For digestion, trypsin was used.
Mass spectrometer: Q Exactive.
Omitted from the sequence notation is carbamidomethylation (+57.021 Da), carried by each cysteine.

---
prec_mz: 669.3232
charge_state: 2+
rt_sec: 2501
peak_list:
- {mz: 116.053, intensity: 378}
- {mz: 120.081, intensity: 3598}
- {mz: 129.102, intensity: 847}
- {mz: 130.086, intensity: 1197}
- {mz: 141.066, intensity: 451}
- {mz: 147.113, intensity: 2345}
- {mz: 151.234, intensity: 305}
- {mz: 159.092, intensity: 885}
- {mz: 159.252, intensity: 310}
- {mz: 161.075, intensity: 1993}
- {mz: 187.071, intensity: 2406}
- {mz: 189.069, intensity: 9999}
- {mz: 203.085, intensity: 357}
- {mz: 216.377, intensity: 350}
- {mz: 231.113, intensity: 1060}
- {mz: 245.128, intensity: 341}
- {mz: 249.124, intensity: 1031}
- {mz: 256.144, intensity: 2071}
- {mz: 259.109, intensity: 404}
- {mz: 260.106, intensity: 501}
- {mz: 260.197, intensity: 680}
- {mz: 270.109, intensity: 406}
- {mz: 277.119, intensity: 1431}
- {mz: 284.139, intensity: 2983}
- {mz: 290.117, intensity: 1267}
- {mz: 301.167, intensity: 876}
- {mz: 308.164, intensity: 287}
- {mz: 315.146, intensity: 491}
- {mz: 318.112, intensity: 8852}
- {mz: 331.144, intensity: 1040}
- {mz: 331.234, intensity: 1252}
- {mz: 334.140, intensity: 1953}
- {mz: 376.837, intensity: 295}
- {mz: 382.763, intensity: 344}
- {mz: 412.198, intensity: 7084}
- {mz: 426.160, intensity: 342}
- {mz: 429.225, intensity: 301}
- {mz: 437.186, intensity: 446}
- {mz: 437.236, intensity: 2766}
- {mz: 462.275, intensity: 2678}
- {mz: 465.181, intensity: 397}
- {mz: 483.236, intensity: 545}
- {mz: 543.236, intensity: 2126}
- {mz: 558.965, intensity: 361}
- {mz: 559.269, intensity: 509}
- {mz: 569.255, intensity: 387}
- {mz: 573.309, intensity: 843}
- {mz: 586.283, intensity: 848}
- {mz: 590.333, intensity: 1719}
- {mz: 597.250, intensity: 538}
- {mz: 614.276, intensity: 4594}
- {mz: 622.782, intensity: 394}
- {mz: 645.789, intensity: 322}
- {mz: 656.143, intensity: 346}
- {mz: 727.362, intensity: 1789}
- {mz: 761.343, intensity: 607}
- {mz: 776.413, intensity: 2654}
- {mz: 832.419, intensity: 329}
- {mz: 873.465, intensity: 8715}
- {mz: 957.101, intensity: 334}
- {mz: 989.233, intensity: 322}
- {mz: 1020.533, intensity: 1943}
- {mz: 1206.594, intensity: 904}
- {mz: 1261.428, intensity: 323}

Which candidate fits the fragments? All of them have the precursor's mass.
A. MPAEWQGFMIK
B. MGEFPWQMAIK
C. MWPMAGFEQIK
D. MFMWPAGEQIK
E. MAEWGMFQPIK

Answer: B
Count the b and y ions that match: 3 for A, 13 for B, 4 for C, 3 for D and 4 for E.

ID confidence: high, 99%
Fragment ions:
  189.069 b2
  318.112 b3
  873.465 y7
  412.198 PWQ internal
  614.276 PWQMA internal
  120.081 F immonium
  284.139 PW internal
  437.236 y7²⁺
  462.275 y4
  776.413 y6
  187.071 GE internal
  147.113 y1
  543.236 PWQM internal
  256.144 PW-CO internal
  161.075 a2
  334.140 GEF internal
  1020.533 y8
  727.362 PWQMAI internal
  590.333 y5
  277.119 EF internal
  290.117 a3
  331.234 y3
  130.086 y1-NH3
  331.144 QMA internal
  249.124 EF-CO internal
  1206.594 y10
  159.092 W immonium
  129.102 y1-H2O
  573.309 y5-NH3
  260.197 y2
  559.269 FPWQ internal
  260.106 QM internal
  315.146 WQ internal
  437.186 a4
  259.109 EF-H2O internal
  465.181 b4
  203.085 MA internal
  245.128 FP internal